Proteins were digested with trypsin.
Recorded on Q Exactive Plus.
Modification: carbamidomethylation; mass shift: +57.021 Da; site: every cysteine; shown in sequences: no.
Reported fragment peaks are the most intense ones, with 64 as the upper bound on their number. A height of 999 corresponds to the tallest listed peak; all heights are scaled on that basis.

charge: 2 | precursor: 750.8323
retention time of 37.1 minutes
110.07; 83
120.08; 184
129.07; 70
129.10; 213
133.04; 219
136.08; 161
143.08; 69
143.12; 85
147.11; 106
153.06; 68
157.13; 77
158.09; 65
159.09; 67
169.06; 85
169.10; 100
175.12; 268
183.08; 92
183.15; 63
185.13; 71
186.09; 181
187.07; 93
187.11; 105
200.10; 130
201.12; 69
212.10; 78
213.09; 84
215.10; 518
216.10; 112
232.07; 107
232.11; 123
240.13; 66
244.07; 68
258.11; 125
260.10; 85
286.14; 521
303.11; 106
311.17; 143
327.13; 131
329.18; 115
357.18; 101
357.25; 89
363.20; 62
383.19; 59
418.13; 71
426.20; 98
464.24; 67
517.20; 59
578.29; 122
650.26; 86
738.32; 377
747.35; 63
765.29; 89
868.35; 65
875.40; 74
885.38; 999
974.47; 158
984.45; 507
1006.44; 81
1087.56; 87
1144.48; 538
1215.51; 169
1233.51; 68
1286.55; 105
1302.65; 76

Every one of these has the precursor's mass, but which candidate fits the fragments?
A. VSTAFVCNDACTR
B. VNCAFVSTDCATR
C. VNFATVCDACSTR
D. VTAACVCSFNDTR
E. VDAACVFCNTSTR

(E)
Count of matched b and y ions: 2 for A, 1 for B, 2 for C, 2 for D and 14 for E.

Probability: 0.99
Identified fragments: imm. F at 120.08, imm. C(cam) at 133.04, internal AA at 143.08, y1-NH3 at 158.09, y1 at 175.12, internal DA at 187.07, a2 at 187.11, b2 at 215.10, internal NT at 216.10, internal AC at 232.07, internal CV-CO at 232.11, internal DAA at 258.11, internal CV at 260.10, b3 at 286.14, internal AAC at 303.11, a4 at 329.18, b4 at 357.18, y3 at 363.20, y4 at 464.24, b5 at 517.20, y5 at 578.29, y6 at 738.32, y7-NH3 at 868.35, y7 at 885.38, y8 at 984.45, y9 at 1144.48, y10 at 1215.51, y11 at 1286.55